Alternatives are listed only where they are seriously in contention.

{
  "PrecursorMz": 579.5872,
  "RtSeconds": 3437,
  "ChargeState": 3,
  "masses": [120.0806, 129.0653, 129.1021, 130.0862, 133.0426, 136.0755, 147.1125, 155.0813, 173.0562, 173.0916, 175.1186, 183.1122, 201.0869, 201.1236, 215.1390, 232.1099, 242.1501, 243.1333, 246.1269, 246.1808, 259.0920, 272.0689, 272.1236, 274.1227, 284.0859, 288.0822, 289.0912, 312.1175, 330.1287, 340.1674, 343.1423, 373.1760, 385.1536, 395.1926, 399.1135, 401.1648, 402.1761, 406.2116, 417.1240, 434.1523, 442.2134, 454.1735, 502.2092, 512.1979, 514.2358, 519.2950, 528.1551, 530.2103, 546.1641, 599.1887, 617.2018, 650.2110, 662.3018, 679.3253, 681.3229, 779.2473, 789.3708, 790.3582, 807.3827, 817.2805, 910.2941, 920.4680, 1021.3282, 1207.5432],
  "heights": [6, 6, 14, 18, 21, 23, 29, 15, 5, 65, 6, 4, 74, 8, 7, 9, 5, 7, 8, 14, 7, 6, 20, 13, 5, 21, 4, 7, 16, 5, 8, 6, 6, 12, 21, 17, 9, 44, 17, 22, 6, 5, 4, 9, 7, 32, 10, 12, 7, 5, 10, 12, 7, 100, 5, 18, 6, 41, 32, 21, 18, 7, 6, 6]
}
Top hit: AEAEEDGDLQC[Carbamidomethyl]LC[Carbamidomethyl]VK
Conf.: very high
Other possibilities: none
Mods: carbamidomethylation on C11 and carbamidomethylation on C13
Elemental formula: C69H113N19O29S2
Calculated mass: 1735.7393 Da
Precursor mass error: +0.3 ppm
Share of listed intensity explained: 71%
Backbone bonds with an ion: 11 of 14
Order taken from the database: A1-E2, D6-D8
Matched peaks:
y1-H2O	129.1021
y1-NH3	130.0862
imm. C(cam)	133.0426
y1	147.1125
int(DG)	173.0562
a2	173.0916
b2	201.0869
int(LQ)	242.1501
int(C[Carbamidomethyl]L-CO)	246.1269
y2	246.1808
int(EE)	259.0920
b3	272.1236
int(C[Carbamidomethyl]L)	274.1227
int(DGD)	288.0822
int(EAE-H2O)	312.1175
int(EAE)	330.1287
y5++	340.1674
b4	401.1648
y3	406.2116
int(EDGD)	417.1240
int(C[Carbamidomethyl]LC[Carbamidomethyl])	434.1523
b5-H2O	512.1979
y4	519.2950
b5	530.2103
y5-NH3	662.3018
y5	679.3253
y6-NH3	790.3582
y6	807.3827
b8	817.2805
y7	920.4680
y10	1207.5432

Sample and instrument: Species: Homo sapiens. Sample details: material: L-PRF conditioned medium; extract: conditioned medium, 3 kDa ultrafiltration. Proteolysis: trypsin. Mass spectrometer: LTQ Orbitrap Elite. Fragmentation method: HCD.